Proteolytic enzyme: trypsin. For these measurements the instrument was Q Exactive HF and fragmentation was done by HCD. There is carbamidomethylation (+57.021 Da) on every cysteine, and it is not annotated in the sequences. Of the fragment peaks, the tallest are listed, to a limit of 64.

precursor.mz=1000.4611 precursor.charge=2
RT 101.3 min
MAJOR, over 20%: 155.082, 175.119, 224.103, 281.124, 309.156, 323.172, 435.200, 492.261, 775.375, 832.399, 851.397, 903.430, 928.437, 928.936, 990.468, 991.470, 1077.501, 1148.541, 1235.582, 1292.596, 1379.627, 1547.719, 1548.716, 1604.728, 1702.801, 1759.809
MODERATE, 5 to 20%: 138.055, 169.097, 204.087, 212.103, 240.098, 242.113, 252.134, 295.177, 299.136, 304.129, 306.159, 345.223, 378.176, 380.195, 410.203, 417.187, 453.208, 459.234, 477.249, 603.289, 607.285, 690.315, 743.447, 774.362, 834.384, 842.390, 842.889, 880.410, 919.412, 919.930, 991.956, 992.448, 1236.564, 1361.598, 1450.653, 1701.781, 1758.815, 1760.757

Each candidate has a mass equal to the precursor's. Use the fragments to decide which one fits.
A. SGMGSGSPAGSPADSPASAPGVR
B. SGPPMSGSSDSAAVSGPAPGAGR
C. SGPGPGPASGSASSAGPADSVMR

SGPGPGPASGSASSAGPADSVMR, candidate C. Matching the b and y ions to the spectrum gives 2 for A, 4 for B and 25 for C.

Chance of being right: 99%
Peaks accounted for:
175.119: y1
306.159: y2
492.261: y4
607.285: y5
775.375: y7
832.399: y8
903.430: y9
990.468: y10
1077.501: y11
1148.541: y12
1235.582: y13
1292.596: y14
1379.627: y15
690.315: y15 2+
1450.653: y16
1547.719: y17
774.362: y17 2+
1604.728: y18
1701.781: y19
851.397: y19 2+
1758.815: y20
928.437: y21 2+
242.113: b3
299.136: b4
453.208: b6
1361.598: y15-H2O
842.390: y19-H2O 2+
842.889: y19-NH3 2+
919.412: y21-H2O 2+
919.930: y21-NH3 2+
224.103: b3-H2O
281.124: b4-H2O
378.176: b5-H2O
435.200: b6-H2O
603.289: b8-H2O
834.384: b11-H2O
992.448: b13-H2O
991.470: prec-H2O 2+
991.956: prec-NH3 2+
155.082: GP internal
169.097: PA internal
212.103: GPG internal
252.134: PGP internal
309.156: GPGP internal
323.172: PGPA internal
410.203: PGPAS internal
477.249: PGPGPA internal
928.936: y21 2+ iso1
1548.716: y17 iso1
1759.809: y20 iso1